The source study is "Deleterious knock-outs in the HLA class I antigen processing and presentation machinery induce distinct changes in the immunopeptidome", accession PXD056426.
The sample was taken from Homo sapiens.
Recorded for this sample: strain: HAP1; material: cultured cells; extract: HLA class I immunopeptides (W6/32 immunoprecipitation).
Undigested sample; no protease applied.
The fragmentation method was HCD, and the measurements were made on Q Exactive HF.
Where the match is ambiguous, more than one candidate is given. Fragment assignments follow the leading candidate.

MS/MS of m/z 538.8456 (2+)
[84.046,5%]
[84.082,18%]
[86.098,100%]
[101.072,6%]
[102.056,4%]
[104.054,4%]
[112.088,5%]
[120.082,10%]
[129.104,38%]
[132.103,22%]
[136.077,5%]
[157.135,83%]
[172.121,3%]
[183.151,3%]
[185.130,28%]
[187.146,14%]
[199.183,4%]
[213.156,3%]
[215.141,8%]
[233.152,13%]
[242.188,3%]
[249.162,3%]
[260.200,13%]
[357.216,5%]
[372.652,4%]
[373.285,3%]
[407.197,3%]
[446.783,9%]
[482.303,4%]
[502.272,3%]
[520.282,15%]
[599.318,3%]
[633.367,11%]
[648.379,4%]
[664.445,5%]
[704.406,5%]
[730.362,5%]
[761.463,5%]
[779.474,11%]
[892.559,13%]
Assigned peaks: 86.10 is immonium L/I; 157.14 is a2; 185.13 is b2; 132.10 is y1; 84.08 is immonium K-NH3; 520.28 is int. IDKY; 260.20 is y2; 892.56 is y7; 779.47 is y6; 446.78 is y7^2; 136.08 is immonium Y; 704.41 is b6; 761.46 is y6-H2O; 664.45 is y5; 357.22 is int. IDK; 242.19 is y2-H2O; 373.29 is y3; 407.20 is int. DKY
Proposed peptides:
1. AIIDKYIKL: 99%
Mods: none | Mass error: +11.6 ppm | Matched intensity: 69% | Protein: All-trans-retinol 13,14-reductase (RETSAT, Q6NUM9) | Position in protein: 189-197 | Protein's organism: Homo sapiens | Observed mass: 1075.677 Da | Order taken from the database: A1-I2, K5-Y6